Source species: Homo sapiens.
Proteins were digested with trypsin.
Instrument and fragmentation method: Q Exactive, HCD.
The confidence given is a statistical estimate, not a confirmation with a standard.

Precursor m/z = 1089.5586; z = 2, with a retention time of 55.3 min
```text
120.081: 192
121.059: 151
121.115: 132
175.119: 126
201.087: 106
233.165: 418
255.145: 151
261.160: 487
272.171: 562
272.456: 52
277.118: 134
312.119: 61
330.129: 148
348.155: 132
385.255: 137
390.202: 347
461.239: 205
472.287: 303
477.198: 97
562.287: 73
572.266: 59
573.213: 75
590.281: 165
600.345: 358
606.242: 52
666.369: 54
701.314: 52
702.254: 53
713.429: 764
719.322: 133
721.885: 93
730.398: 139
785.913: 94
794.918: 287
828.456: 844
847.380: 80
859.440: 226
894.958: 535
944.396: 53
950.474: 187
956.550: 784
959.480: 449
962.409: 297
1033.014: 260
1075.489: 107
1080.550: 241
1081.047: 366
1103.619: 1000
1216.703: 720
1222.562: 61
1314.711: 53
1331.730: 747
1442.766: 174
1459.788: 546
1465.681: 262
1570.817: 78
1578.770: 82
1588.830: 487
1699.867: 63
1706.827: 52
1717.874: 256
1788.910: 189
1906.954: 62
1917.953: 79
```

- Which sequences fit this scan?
  LFEAEEQDLFKDIQSLPR
Conf.: near certain
Other candidates: none close

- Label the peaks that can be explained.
  120.081 = imm. F; 175.119 = y1; 201.087 = int(EA); 233.165 = a2; 255.145 = y2-NH3; 261.160 = b2; 272.171 = y2; 277.118 = int(FE); 312.119 = int(EAE-H2O); 330.129 = int(EAE); 348.155 = int(FEA); 385.255 = y3; 390.202 = b3; 461.239 = b4; 472.287 = y4; 477.198 = int(FEAE); 562.287 = a5; 572.266 = b5-H2O; 590.281 = b5; 600.345 = y5; 666.369 = y11++; 701.314 = b6-H2O; 713.429 = y6; 719.322 = b6; 721.885 = y12-NH3++; 730.398 = y12++; 785.913 = y13-H2O++; 794.918 = y13++; 828.456 = y7; 847.380 = b7; 859.440 = y14++; 894.958 = y15++; 944.396 = b8-H2O; 950.474 = y16-H2O++; 956.550 = y8; 959.480 = y16++; 962.409 = b8; 1033.014 = y17++; 1075.489 = b9; 1080.550 = prec-H2O++; 1081.047 = prec-NH3++; 1103.619 = y9; 1216.703 = y10; 1222.562 = b10; 1314.711 = y11-NH3; 1331.730 = y11; 1442.766 = y12-NH3; 1459.788 = y12; 1465.681 = b12; 1570.817 = y13-H2O; 1578.770 = b13; 1588.830 = y13; 1699.867 = y14-H2O; 1706.827 = b14; 1717.874 = y14; 1788.910 = y15; 1906.954 = b16; 1917.953 = y16

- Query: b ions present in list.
  b2, b3, b4, b5, b6, b7, b8, b9, b10, b12, b13, b14 and b16.

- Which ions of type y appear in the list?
  y1, y2, y3, y4, y5, y6, y7, y8, y9, y10, y11, y12, y13, y14, y15, y16 and y17.

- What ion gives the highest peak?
  m/z 1103.619 represents y9, namely the last 9 residues (FKDIQSLPR), charge 1+.